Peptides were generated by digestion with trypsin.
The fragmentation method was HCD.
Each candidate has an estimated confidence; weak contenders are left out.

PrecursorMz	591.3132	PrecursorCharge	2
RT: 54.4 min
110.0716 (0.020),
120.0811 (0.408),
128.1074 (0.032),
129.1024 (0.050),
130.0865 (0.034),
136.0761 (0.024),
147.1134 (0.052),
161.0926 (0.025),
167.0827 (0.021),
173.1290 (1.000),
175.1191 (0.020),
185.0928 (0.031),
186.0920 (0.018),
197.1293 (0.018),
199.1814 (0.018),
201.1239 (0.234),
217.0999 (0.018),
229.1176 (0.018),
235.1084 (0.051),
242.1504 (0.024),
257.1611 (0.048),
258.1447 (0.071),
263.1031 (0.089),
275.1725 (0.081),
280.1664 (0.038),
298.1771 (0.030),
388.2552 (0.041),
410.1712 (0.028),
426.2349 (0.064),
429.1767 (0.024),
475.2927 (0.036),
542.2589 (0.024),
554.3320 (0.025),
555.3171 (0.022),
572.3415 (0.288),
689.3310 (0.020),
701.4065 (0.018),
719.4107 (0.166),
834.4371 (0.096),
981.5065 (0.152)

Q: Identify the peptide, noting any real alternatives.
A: SIFDFPSIQK
Assignment confidence: high, 99%
Alternatives: none found

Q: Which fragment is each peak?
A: imm F 120.08, y1-H2O 129.10, y1-NH3 130.09, y1 147.11, int. PS-H2O 167.08, a2 173.13, int. PS 185.09, b2 201.12, int. FD-CO 235.11, int. IQ 242.15, y2-H2O 257.16, y2-NH3 258.14, int. FD 263.10, y2 275.17, int. PSI-H2O 280.17, int. PSI 298.18, y3 388.26, int. FDF 410.17, int. PSIQ 426.23, y4 475.29, y5-H2O 554.33, y5-NH3 555.32, y5 572.34, b6-H2O 689.33, y6-H2O 701.41, y6 719.41, y7 834.44, y8 981.51

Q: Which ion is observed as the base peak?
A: m/z 173.1290 is assigned as a2, that is, the first 2 residues (SI), charge 1+, minus CO.

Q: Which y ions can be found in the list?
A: y1, y2, y3, y4, y5, y6, y7 and y8.